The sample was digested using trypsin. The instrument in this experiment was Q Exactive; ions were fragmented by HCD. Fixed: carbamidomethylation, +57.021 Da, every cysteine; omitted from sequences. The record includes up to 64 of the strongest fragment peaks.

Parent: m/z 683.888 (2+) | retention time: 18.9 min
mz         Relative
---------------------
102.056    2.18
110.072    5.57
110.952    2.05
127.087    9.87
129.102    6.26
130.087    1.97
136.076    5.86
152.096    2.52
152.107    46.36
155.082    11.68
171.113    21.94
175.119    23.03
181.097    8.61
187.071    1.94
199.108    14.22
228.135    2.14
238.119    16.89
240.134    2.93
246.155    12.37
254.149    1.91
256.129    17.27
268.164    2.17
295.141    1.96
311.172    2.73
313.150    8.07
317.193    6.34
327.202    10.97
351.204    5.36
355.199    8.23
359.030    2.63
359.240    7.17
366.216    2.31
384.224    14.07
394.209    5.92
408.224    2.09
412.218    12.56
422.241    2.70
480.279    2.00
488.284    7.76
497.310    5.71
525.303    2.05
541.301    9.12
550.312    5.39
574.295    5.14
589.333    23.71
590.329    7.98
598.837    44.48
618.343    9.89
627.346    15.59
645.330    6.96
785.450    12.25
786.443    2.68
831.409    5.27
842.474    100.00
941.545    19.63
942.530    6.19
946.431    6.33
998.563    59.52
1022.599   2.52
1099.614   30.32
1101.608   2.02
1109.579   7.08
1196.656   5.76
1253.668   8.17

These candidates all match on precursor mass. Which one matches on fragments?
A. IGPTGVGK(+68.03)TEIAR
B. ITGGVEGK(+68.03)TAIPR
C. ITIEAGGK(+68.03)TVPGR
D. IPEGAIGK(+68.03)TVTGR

The answer is A.

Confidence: 90%
Ion assignments: 842.474 y7; 998.563 y9; 598.837 y11^2; 1099.614 y10; 589.333 y5; 175.119 y1; 171.113 b2; 941.545 y8; 256.129 GPT internal; 238.119 GPT-18 internal; 627.346 y12^2; 199.108 PT internal; 384.224 y6-18^2; 412.218 PTGVG internal; 246.155 y2; 785.450 y6; 155.082 GP internal; 618.343 y12-18^2; 127.087 GP-28 internal; 541.301 y10-18^2; 181.097 PT-18 internal; 355.199 GK(+68.03)T internal; 1253.668 y12; 313.150 GPTG internal; 590.329 y11-17^2; 488.284 y4; 359.240 y3; 1196.656 y11; 497.310 a6; 550.312 y10^2; 351.204 b4-18; 102.056 E immonium; 268.164 b3; 408.224 b5-18; 525.303 b6; 254.149 GK(+68.03) internal